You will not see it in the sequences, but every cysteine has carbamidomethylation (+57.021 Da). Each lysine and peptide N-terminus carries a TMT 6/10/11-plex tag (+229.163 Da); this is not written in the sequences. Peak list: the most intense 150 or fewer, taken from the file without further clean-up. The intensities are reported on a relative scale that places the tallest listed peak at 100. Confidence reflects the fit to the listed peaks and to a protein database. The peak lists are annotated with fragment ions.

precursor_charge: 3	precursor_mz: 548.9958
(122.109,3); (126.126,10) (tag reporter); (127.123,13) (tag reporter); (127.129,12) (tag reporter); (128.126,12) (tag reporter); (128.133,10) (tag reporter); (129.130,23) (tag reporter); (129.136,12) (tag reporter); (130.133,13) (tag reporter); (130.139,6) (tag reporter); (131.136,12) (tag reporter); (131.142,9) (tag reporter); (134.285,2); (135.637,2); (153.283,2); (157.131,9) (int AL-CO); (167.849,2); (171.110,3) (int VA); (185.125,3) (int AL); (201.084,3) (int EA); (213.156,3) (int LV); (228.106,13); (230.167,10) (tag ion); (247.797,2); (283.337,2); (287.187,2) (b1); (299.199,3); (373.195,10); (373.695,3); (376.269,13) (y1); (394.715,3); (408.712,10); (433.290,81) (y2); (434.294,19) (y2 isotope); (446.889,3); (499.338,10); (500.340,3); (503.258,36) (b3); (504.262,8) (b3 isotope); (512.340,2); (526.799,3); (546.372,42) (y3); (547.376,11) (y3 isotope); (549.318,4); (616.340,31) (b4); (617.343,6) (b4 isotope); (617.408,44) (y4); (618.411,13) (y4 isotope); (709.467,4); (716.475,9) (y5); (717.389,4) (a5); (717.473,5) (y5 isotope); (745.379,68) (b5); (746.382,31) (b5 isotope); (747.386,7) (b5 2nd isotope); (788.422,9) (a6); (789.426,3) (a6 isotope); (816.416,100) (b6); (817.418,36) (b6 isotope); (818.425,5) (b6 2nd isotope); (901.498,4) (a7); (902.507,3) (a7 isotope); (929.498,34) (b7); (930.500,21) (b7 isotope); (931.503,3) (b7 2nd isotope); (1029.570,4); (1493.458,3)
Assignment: GTDLEALVAIGK (0.99)
Modified residues: only the fixed ones
Formula: C68[13C]8H131N15[15N]2O22
Mass error: -12.6 ppm
Intensity explained: 90%
Cleavages seen: 10 of 11
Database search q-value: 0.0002
Protein: Neuroblastoma amplified sequence (Nbas, E9Q411)
Residues: 608-619
Species: Mus musculus
Neutral mass: 1643.966 Da
Order not shown by the fragments: T2-D3

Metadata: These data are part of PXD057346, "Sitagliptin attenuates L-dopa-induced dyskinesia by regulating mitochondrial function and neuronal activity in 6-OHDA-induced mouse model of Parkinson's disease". Sample source (organism): Mus musculus. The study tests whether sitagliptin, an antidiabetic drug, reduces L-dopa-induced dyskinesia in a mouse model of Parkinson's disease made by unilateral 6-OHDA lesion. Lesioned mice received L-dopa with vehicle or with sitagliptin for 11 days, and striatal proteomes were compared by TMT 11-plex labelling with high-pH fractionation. Experimental condition: run type: fraction series; material: striatum; mixed conditions: vehicle + L-dopa and sitagliptin + L-dopa; fraction: fraction 05. Proteolytic enzyme: trypsin. Fragmentation by HCD; spectra measured on Orbitrap Exploris 240.